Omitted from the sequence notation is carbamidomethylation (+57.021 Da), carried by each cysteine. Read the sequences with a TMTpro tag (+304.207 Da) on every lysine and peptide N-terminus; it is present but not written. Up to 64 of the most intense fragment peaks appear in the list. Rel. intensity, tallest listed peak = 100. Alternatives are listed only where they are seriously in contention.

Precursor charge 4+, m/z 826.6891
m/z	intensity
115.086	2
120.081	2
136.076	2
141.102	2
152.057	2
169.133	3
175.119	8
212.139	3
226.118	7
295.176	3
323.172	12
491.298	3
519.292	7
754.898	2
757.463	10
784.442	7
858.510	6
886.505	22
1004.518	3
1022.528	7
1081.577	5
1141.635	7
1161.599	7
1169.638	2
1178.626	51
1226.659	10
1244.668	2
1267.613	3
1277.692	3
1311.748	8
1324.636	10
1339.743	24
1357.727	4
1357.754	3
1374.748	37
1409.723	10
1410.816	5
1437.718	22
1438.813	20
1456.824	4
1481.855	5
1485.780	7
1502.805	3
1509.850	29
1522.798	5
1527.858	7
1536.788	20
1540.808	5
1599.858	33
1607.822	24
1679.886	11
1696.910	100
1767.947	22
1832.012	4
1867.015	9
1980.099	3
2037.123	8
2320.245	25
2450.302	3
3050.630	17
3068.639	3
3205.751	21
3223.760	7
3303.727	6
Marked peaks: 175.119 = y1, 226.118 = internal PQ, 323.172 = internal PPQ, 519.292 = internal PPQPV, 757.463 = b4-H3PO4, 784.442 = y7, 886.505 = b5-H3PO4, 1081.577 = y10, 1161.599 = y11-NH3, 1169.638 = b7-H3PO4, 1178.626 = y11, 1226.659 = b8-H3PO4, 1267.613 = b7, 1277.692 = y12, 1324.636 = b8, 1339.743 = b9-H3PO4, 1357.727 = y13-NH3, 1374.748 = y13, 1409.723 = a9, 1437.718 = b9, 1438.813 = b10-H3PO4, 1485.780 = y14-NH3, 1502.805 = y14, 1509.850 = b11-H3PO4, 1536.788 = b10, 1599.858 = y15, 1607.822 = b11, 1679.886 = y16-NH3, 1696.910 = y16, 1767.947 = y17, 1832.012 = b14-H3PO4, 1867.015 = y18, 1980.099 = y19, 2037.123 = y20, 3303.727 = prec
Putative peptide: RLNS(ph)EPWGLVAPPQPVPPAEGRPGLER
Probability correct: 99%
PTMs: phosphorylation on S4 | Monoisotopic mass: 3302.7250 Da | Precursor mass error: +0.7 ppm | Bond coverage: 13 of 26 | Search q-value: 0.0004 | Species: Rattus norvegicus | Residues whose order the peaks leave open: R1-W7, P18-E20, G21-E26

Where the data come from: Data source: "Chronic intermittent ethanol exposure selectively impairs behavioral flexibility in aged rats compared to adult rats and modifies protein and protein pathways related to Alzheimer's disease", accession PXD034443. Origin (species): Rattus norvegicus. Sample details: material: hippocampus; time: young adult (8 weeks old at start); extract: phosphopeptide enrichment; tmt mix: ethanol gavage and water gavage rats; fraction: 10. Protease: trypsin. Recorded on Q Exactive HF.